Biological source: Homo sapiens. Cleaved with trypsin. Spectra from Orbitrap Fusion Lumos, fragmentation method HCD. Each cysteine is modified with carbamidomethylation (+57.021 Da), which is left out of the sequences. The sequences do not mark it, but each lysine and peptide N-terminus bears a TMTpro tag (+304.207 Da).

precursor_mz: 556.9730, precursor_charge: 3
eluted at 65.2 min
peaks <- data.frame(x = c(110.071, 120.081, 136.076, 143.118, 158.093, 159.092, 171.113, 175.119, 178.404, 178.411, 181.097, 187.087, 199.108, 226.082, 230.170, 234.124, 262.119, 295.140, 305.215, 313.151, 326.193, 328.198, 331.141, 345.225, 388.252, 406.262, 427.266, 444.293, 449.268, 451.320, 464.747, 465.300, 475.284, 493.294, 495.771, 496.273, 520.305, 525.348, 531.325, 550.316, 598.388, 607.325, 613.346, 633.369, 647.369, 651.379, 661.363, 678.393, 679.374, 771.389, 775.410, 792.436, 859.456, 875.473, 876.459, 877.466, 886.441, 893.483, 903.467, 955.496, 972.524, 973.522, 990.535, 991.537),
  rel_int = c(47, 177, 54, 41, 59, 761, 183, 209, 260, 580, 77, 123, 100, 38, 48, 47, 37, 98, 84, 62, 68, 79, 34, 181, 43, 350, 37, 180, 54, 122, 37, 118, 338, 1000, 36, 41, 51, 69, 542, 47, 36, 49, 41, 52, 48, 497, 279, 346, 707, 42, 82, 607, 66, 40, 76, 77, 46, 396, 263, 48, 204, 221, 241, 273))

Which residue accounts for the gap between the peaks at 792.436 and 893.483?
The gap comes to 101.047. The residue that fits is threonine (T), residue mass 101.048.

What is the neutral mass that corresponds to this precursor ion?
Applying (m/z − 1.00728) × 3 yields 1667.897 Da.

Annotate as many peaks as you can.
imm. F 120.08
int(GI-CO) 143.12
y1-NH3 158.09
imm. W 159.09
int(GI) 171.11
y1 175.12
int(PT-H2O) 181.10
int(PT) 199.11
int(NF-CO) 234.12
int(NF) 262.12
int(PTN-H2O) 295.14
cleaved tag 305.22
int(PTN) 313.15
y3-NH3 328.20
y3 345.23
b1 406.26
y4-NH3 427.27
y4 444.29
a2 465.30
b2-H2O 475.28
b2 493.29
y9++ 495.77
y9++ isotope 496.27
y5 531.33
a3 651.38
b3-H2O 661.36
y6 678.39
b3 679.37
y7-NH3 775.41
y7 792.44
b5-H2O 859.46
y8-H2O 875.47
y8-NH3 876.46
b5 877.47
y8 893.48
y9-H2O 972.52
y9-H2O isotope 973.52
y9 990.54
y9 isotope 991.54

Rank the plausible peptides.
TSWPTNFSVGIR
Estimated confidence: 0.99

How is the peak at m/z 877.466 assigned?
m/z 877.466: b5, the first 5 residues (TSWPT), charge 1+.

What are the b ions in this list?
b1, b2, b3 and b5.

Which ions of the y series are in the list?
y1, y3, y4, y5, y6, y7, y8 and y9.